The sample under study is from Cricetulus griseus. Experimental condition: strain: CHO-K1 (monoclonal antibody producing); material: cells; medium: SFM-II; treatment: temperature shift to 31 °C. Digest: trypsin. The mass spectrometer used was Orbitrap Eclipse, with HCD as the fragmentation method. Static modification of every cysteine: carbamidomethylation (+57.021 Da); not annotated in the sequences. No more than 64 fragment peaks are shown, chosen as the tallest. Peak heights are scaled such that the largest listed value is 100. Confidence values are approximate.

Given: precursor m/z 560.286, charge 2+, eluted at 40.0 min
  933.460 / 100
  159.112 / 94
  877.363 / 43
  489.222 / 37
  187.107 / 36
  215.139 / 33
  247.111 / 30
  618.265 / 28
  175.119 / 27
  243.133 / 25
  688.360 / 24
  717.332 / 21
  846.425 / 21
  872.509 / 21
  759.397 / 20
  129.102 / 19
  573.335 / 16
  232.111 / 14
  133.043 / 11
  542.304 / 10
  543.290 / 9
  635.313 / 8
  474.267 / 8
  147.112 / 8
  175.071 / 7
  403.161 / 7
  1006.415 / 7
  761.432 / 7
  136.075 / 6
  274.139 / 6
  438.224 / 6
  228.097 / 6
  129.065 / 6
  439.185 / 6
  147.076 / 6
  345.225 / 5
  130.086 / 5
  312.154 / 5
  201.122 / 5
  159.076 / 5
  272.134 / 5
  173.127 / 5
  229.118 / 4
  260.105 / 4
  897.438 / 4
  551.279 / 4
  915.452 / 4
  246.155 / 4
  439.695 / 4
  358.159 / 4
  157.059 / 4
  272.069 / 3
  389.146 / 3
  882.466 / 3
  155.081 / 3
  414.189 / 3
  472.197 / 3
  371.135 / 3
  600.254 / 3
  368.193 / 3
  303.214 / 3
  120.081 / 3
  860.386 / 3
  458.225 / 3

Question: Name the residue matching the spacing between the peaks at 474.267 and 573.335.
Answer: The distance between the peaks is 99.068, which fits the residue mass of valine (V), 99.068.

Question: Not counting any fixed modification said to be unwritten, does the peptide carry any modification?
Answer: Nope.

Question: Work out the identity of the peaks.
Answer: 147.076 -> SS-CO internal, 157.059 -> SS-H2O internal, 159.076 -> SA internal, 159.112 -> a2, 175.071 -> SS internal, 175.119 -> y1, 187.107 -> b2, 201.122 -> VE-CO internal, 229.118 -> VE internal, 246.155 -> y2, 274.139 -> b3, 345.225 -> y3, 458.225 -> y9-H2O(2+), 474.267 -> y4, 551.279 -> p-H2O(2+), 573.335 -> y5, 688.360 -> y6, 759.397 -> y7, 846.425 -> y8, 915.452 -> y9-H2O, 933.460 -> y9

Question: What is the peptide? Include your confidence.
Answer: SVSSADVEVAR 99%

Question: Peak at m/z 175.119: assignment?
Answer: For m/z 175.119, the assignment is y1: the last residue (R), charge 1+.

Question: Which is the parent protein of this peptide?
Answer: BAR/IMD domain-containing adapter protein 2 (BAIAP2, Q60437), residues 510 to 520.

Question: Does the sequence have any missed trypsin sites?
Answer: None were missed.